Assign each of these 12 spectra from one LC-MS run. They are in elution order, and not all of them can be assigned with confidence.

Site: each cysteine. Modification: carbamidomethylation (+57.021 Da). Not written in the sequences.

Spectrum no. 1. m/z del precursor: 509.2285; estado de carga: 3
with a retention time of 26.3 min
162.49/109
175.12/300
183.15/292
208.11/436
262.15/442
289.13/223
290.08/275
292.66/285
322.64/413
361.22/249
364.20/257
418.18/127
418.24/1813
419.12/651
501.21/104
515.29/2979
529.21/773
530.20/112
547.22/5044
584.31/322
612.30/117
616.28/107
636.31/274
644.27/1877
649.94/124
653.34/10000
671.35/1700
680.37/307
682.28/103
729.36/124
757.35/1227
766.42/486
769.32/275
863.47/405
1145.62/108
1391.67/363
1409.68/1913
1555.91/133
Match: KCEEPLSS[+79.9663]PGVSR
Est. probability: 99%
Calculated mass: 1524.6644 Da; Mass error: -0.5 ppm; From protein: Protein phosphatase methylesterase 1 (LOC113038573, A0A6P6IW06)
Labelled peaks: y1 (175.12), y2 (262.15), b2 (289.13), CE internal (290.08), y6-98^2+ (292.66), b5^2+ (322.64), y3 (361.22), y4 (418.24), CEE internal (419.12), y5 (515.29), b4-18 (529.21), b4 (547.22), y6-98 (584.31), a5 (616.28), b5 (644.27), y7-98 (671.35), y6 (682.28), a6 (729.36), b6 (757.35), y7 (769.32)

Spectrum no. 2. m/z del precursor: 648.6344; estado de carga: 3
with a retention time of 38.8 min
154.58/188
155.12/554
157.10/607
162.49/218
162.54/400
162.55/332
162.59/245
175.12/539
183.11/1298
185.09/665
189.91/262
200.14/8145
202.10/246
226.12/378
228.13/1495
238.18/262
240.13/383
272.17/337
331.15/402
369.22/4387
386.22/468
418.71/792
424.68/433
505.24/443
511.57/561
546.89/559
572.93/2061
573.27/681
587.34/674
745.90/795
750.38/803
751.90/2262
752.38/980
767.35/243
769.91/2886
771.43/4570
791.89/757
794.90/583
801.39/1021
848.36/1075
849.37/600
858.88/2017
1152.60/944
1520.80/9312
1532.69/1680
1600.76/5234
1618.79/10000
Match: NIPS[+79.9663]PHRLTPQSS[+79.9663]PPR
Est. probability: 60%
Lower-ranked matches: NIPSPHRLT[+79.9663]PQSS[+79.9663]PPR (prob. 15%); NIPS[+79.9663]PHRLTPQS[+79.9663]SPPR (prob. 10%); another sequence or form (prob. 15%)
Labelled peaks (best match): y1 (175.12), a2 (200.14), b2 (228.13), y2 (272.17), y3 (369.22), y7^2+ (424.68), y14^3+ (572.93), y7-98 (750.38), y7 (848.36), y14^2+ (858.88), y14-98 (1618.79)

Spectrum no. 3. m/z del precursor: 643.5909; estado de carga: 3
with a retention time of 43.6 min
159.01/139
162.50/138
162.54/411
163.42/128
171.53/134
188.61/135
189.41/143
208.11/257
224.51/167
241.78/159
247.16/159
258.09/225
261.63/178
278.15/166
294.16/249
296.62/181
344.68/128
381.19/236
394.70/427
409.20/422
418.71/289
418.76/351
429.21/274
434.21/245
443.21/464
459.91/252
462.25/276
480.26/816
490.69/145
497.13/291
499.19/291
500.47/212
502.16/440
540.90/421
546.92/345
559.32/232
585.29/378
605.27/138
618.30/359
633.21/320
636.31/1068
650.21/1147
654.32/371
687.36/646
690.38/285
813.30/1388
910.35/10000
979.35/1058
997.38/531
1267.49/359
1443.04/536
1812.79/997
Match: VGHSVSS[+79.9663]PTSPCEDMMK
Est. probability: 65%
Lower-ranked matches: VGHSVSSPT[+79.9663]SPCEDMMK (prob. 15%); VGHSVS[+79.9663]SPTSPCEDMMK (prob. 15%)
From protein: Phytanoyl-CoA hydroxylase-interacting protein-like isoform X1 (LOC113056352, A0A6P6L2T9)
Labelled peaks (best match): PC internal (258.09), y2 (278.15), b3 (294.16), b4 (381.19), y3 (409.20), b5-18 (462.25), b5 (480.26), y8^2+ (499.19), PCED internal (502.16), b7-98 (636.31), y6 (813.30), y7 (910.35), y8 (997.38)

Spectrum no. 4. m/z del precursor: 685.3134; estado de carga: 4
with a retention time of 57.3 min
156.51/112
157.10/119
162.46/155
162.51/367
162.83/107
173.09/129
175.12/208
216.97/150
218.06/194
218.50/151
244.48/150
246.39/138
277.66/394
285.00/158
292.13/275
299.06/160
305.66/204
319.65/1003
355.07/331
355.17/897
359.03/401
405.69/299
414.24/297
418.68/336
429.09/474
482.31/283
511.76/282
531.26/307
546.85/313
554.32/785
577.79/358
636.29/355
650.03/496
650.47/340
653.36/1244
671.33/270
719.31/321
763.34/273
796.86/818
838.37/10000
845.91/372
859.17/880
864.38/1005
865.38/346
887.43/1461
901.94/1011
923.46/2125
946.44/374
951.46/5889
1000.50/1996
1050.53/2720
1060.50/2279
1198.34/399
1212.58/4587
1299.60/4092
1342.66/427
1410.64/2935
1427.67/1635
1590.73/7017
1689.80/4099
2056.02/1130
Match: ARTDHGAEIVYQSPDISMDGS[+79.9663]PRR
Est. probability: 98%
Calculated mass: 2737.2279 Da; Mass error: -1.3 ppm
Labelled peaks: y1 (175.12), y5-98^2+ (277.66), YQ internal (292.13), b6^2+ (319.65), b7^2+ (355.17), y5-98 (554.32), b12^2+ (671.33), b8 (838.37), y8-98 (887.43), y16-98^2+ (901.94), a9 (923.46), b9 (951.46), y9-98 (1000.50), b10 (1050.53), y11-98 (1212.58), y12-98 (1299.60), y13-98 (1427.67), y14-98 (1590.73), y15-98 (1689.80)

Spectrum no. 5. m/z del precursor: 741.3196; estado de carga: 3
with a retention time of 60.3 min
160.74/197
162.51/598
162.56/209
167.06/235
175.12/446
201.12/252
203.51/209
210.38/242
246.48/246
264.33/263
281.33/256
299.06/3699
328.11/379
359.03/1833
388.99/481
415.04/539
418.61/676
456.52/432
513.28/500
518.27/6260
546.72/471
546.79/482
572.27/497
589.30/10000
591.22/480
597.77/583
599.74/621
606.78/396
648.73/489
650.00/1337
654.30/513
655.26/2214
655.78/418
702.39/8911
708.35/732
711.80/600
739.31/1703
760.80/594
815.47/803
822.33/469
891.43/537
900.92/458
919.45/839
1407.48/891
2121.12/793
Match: S[+79.9663]RTSVQT[+79.9663]EDDQLIAGQSAR
Est. probability: 45%
Lower-ranked matches: SRTS[+79.9663]VQT[+79.9663]EDDQLIAGQSAR (prob. 35%); SRT[+79.9663]SVQT[+79.9663]EDDQLIAGQSAR (prob. 15%)
Labelled peaks (best match): b2^2+ (162.56), y1 (175.12), b5-98 (513.28), y5 (518.27), y6-17 (572.27), y6 (589.30), b10-98^2+ (591.22), b11-98^2+ (655.26), y7 (702.39), b12-98^2+ (711.80), b6 (739.31), y8 (815.47), b11 (1407.48)

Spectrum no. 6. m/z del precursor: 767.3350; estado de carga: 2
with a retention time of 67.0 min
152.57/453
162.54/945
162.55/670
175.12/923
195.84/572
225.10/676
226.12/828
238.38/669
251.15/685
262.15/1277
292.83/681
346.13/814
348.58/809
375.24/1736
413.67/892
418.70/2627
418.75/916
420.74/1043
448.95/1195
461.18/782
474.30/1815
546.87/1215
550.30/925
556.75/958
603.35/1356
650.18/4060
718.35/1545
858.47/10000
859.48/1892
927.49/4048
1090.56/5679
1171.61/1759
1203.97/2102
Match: SGNSYS[+79.9663]PSAEVLSR
Est. probability: 99%
Calculated mass: 1532.6508 Da; Mass error: +3.0 ppm; From protein: Zinc finger protein 862-like isoform X1 (LOC113066512, A0A6P6ME17)
Labelled peaks: y1 (175.12), y2 (262.15), b4 (346.13), y3 (375.24), y4 (474.30), y5 (603.35), p-98^2+ (718.35), y8 (858.47), y9-98 (927.49)

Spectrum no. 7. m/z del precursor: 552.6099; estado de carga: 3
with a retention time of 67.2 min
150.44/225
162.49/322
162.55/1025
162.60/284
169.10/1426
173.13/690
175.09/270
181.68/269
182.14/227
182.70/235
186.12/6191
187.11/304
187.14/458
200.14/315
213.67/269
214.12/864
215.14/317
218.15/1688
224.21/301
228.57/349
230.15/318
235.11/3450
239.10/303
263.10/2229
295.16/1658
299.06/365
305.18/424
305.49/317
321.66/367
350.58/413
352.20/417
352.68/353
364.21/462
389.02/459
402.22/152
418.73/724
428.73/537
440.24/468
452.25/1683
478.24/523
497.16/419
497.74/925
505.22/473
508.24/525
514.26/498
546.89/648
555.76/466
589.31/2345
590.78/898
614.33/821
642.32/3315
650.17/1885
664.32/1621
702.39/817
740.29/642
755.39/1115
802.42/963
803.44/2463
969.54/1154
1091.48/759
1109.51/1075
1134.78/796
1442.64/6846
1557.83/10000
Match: S[+79.9663]ISRDTITIHFSAK
Est. probability: 50%
Lower-ranked matches: SIS[+79.9663]RDTITIHFSAK (prob. 25%); SISRDT[+79.9663]ITIHFSAK (prob. 15%); S[+79.9663]LSRDTITIHFSAK (prob. 5%)
Labelled peaks (best match): y2-18 (200.14), y2 (218.15), y5^2+ (295.16), y3 (305.18), b6-98^2+ (321.66), TIH internal (352.20), b8-98^2+ (428.73), y4 (452.25), y5 (589.31), b6-98 (642.32), y6 (702.39), b6 (740.29), b7-98 (755.39), y7 (803.44), b9-98 (969.54)

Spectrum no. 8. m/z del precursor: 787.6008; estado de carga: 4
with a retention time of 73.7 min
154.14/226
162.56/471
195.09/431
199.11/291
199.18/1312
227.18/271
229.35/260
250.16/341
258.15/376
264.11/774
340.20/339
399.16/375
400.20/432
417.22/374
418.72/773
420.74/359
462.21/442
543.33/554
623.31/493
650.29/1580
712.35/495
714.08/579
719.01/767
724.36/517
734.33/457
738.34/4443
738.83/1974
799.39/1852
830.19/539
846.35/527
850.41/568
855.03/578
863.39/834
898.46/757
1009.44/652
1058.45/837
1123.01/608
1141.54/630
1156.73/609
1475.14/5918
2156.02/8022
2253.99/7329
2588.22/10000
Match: TPHGS[+79.9663]PPMYNSDREPDFLQVHNCIQK
Est. probability: 45%
Lower-ranked matches: TPHGSPPMY[+79.9663]NSDREPDFLQVHNCIQK (prob. 10%); another sequence or form (prob. 45%)
Labelled peaks (best match): b2 (199.11), y2-17 (258.15), y6^2+ (400.20), b5-98 (462.21), y6 (799.39), y7 (898.46), y24^2+ (1475.14), y21 (2588.22)

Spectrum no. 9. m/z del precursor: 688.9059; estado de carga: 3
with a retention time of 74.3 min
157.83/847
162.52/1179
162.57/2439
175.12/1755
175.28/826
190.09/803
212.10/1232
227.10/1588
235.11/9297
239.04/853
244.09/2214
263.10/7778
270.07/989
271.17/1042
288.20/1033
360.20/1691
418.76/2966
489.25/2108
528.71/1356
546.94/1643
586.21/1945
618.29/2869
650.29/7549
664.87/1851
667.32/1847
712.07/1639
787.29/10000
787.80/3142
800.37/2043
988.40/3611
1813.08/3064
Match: DFMPEDEDDS[+79.9663]GEEEGQR
Est. probability: 90%
Calculated mass: 2063.6939 Da; Mass error: +0.9 ppm; From protein: NSFL1 cofactor p47 (nsfl1c, A0A6P6MNB7)
Labelled peaks: y1 (175.12), PE internal (227.10), a2 (235.11), b2 (263.10), y3 (360.20), y4 (489.25), y5 (618.29), y14-98^2+ (787.29), y9-98 (988.40)

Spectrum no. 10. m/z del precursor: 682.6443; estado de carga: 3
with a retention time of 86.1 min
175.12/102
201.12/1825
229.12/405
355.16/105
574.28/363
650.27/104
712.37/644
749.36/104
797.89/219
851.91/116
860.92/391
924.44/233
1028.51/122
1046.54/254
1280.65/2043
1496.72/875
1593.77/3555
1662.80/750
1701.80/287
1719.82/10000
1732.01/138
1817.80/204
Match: DIGS[+79.9663]PTDSRLPDSYISSR
Est. probability: 85%
Lower-ranked matches: another sequence or form (prob. 15%)
Calculated mass: 2044.9103 Da; Mass error: +0.4 ppm; From protein: SLIT-ROBO Rho GTPase-activating protein 1 (LOC113118228, A0A6P6RCZ4)
Labelled peaks: y1 (175.12), a2 (201.12), b2 (229.12), b4-98 (355.16), y6 (712.37), y8 (924.44), y11 (1280.65), y13 (1496.72), y14 (1593.77), y15-98 (1662.80), y16-98 (1719.82), y16 (1817.80)

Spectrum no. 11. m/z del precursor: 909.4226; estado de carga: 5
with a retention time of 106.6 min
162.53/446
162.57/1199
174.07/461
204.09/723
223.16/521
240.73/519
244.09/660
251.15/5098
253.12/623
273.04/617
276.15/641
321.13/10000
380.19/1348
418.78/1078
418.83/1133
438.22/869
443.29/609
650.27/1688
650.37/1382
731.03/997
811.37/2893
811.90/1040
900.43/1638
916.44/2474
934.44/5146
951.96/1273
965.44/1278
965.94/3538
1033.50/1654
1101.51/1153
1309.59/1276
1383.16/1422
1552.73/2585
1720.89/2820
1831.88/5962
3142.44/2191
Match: LHEGYASASMLEEQAHDKFPLSTAPIS[+79.9663]PQMYVGTQEKDEK
Est. probability: 60%
Lower-ranked matches: another sequence or form (prob. 40%)
Labelled peaks: a2 (223.16), b2 (251.15), y2 (276.15), b3 (380.19), b8-18 (811.37), y8-18 (916.44), y8 (934.44), y17-98^2+ (951.96), y16^2+ (965.44), y9 (1033.50), y11-18 (1309.59), y13 (1552.73), y16-98 (1831.88)

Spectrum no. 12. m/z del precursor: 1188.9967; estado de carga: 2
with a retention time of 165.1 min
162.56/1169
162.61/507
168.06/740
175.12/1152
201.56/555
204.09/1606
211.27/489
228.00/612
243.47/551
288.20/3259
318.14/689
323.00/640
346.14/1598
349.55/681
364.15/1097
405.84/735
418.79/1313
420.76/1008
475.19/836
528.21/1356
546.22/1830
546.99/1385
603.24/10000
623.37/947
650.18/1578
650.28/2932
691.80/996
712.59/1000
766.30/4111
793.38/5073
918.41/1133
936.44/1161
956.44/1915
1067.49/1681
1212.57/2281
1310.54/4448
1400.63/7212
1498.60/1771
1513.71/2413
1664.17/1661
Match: [-17.0265]-QAYEAGYLGMGAQYGS[+79.9663]YTDLR
Est. probability: 55%
Lower-ranked matches: [-17.0265]-QAYEAGYLGMGAQYGSYT[+79.9663]DLR (prob. 40%)
Labelled peaks (best match): y1 (175.12), y2 (288.20), a3 (318.14), b3 (346.14), AYE internal (364.15), b4 (475.19), b5-18 (528.21), b5 (546.22), b6 (603.24), b7 (766.30), y7-98 (793.38), b9-18 (918.41), y8-98 (956.44), y11-98 (1212.57), y11 (1310.54), y13-98 (1400.63), y13 (1498.60), y14-98 (1513.71)

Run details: This one is from Carassius carassius. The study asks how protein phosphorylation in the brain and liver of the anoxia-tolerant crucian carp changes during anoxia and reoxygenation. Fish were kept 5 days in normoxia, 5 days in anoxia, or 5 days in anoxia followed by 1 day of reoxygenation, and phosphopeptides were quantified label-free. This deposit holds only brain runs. Recorded for this sample: material: brain; extract: phosphopeptides (TiO2 enrichment). Digestion: trypsin. Instrument | Q Exactive.